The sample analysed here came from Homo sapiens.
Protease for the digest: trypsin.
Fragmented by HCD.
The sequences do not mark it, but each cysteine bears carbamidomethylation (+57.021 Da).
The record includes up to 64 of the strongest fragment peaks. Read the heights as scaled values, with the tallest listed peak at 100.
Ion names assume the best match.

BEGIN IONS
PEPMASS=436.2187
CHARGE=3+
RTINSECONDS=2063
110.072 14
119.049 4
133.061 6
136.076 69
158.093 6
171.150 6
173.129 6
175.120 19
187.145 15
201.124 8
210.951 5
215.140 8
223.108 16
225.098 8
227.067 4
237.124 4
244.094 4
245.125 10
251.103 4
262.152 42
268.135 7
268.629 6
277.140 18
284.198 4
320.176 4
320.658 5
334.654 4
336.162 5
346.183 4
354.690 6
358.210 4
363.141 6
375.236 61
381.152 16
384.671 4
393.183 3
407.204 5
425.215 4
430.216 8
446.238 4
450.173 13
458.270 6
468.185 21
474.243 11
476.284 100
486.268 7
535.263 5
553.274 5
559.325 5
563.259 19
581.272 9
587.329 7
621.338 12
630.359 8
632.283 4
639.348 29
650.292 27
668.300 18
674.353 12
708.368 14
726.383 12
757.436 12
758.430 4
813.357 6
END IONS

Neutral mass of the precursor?
1305.634 Da, where the mass equals 3 times (m/z − 1.00728).

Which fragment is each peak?
y1 = 175.120; y2 = 262.152; y3 = 375.236; y4 = 476.284; y5 = 639.348; y5(2+) = 320.176; y6 = 726.383; b2 = 244.094; b3 = 381.152; b4 = 468.185; b5 = 581.272; b6 = 668.300; b6(2+) = 334.654; y1-17 = 158.093; y2-17 = 245.125; y3-17 = 358.210; y4-18 = 458.270; y5-18 = 621.338; y6-18 = 708.368; y6-18(2+) = 354.690; b2-17 = 227.067; b3-18 = 363.141; b4-18 = 450.173; b5-18 = 563.259; b6-18 = 650.292; b7-18 = 813.357; a5 = 553.274; prec-18(3+) = 430.216; int. SI-28 = 173.129; int. TL-28 = 187.145; int. SI = 201.124; int. TL = 215.140; int. SY-28 = 223.108; int. HS = 225.098; int. SY = 251.103; int. HSIS = 425.215; immonium H = 110.072; immonium Y = 136.076

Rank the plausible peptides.
DQHSISYTLSR
Estimated confidence: 0.99
Alternatives: nothing close

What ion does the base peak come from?
m/z 476.284 is labelled y4, which refers to the last 4 residues (TLSR), charge 1+.

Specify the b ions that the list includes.
b2, b3, b4, b5 and b6.